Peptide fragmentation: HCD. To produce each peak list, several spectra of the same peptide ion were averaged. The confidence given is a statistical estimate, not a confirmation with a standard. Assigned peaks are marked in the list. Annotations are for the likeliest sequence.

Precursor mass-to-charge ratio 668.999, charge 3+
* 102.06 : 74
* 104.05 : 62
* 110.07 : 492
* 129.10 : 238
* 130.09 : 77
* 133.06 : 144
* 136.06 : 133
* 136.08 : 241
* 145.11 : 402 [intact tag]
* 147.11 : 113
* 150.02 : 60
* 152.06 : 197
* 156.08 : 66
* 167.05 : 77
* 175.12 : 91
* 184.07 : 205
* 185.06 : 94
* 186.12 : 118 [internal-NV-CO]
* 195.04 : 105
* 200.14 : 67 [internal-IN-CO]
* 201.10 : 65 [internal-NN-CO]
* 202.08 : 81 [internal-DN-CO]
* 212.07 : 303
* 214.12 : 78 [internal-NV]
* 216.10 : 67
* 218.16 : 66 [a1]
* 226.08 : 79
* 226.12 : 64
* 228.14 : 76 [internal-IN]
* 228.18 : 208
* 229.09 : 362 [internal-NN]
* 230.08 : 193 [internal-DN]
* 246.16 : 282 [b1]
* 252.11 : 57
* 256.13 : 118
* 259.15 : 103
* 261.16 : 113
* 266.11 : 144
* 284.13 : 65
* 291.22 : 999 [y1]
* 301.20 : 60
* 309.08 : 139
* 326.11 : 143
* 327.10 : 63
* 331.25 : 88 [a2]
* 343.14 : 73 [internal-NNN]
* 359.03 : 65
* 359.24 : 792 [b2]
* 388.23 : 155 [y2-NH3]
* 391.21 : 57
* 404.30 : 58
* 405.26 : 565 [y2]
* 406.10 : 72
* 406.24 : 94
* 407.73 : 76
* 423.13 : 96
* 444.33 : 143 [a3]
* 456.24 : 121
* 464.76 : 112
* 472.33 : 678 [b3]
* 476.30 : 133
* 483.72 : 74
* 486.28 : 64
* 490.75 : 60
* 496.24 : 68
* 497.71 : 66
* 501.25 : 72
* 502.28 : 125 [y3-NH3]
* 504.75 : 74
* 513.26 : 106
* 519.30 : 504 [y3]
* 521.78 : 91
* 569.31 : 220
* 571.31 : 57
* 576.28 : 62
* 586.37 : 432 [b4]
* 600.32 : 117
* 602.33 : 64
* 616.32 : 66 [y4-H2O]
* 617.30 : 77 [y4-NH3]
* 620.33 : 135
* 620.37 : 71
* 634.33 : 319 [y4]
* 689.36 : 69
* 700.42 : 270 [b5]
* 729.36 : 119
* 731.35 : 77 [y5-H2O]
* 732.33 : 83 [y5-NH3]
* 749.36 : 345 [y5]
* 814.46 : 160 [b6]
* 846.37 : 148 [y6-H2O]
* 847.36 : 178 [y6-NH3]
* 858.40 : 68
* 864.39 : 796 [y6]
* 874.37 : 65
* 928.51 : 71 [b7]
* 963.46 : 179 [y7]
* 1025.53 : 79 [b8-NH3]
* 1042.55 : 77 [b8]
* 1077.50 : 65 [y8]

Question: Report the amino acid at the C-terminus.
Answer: K (lysine).

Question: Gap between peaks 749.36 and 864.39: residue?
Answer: Spacing 115.03 -> aspartate (D), residue mass 115.03.

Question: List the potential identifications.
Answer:
1. [+144.1021]-TIINNNNNVDDDNNK[+144.1021], probability 99%